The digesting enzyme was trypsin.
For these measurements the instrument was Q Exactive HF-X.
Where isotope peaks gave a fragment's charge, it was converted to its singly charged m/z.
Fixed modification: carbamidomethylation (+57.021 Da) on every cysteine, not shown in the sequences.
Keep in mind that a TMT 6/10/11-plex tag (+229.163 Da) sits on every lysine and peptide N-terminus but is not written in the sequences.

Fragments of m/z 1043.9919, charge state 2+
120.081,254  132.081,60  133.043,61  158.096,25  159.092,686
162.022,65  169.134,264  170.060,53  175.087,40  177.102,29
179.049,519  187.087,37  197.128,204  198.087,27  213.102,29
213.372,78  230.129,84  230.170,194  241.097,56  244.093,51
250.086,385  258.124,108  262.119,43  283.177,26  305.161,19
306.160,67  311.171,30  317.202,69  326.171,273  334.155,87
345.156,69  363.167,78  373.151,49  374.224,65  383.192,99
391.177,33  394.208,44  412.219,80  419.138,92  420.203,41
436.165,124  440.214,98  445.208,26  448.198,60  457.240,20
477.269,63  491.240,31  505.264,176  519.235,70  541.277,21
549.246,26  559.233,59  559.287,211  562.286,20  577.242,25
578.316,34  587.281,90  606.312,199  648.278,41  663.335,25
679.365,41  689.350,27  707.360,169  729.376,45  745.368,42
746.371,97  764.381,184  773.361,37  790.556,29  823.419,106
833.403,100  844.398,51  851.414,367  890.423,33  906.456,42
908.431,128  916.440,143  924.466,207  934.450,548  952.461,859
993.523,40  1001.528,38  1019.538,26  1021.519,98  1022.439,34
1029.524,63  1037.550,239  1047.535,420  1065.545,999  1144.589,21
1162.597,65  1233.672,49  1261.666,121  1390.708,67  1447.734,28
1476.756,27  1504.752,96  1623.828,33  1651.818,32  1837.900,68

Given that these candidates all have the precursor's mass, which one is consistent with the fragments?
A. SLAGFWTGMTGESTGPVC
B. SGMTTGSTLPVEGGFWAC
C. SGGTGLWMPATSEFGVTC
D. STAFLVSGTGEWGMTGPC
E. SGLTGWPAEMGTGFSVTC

Final answer: B, SGMTTGSTLPVEGGFWAC.

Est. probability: 0.99
Explained peaks: 120.081 Imm-F; 133.043 Imm-C(cam); 159.092 Imm-W; 169.134 internal-PV-CO; 179.049 y1; 197.128 internal-PV; 230.129 internal-WA-CO; 230.170 intact tag; 244.093 internal-EGG; 250.086 y2; 258.124 internal-WA; 262.119 internal-GGF; 306.160 internal-FW-CO; 317.202 b1; 326.171 internal-PVE; 334.155 internal-FW; 374.224 b2; 383.192 internal-PVEG; 391.177 internal-GFW; 436.165 y3; 440.214 internal-PVEGG; 448.198 internal-GGFW; 477.269 a3; 505.264 b3; 578.316 a4; 587.281 internal-PVEGGF; 606.312 b4; 679.365 a5; 689.350 b5-H2O; 707.360 b5; 746.371 b6-H2O; 764.381 b6; 823.419 a7; 833.403 b7-H2O; 851.414 b7; 924.466 a8; 934.450 b8-H2O; 952.461 b8; 1022.439 y9; 1037.550 a9; 1047.535 b9-H2O; 1065.545 b9; 1144.589 b10-H2O; 1162.597 b10; 1233.672 a11; 1261.666 b11; 1390.708 b12; 1447.734 b13; 1476.756 a14; 1504.752 b14; 1623.828 a15; 1651.818 b15; 1837.900 b16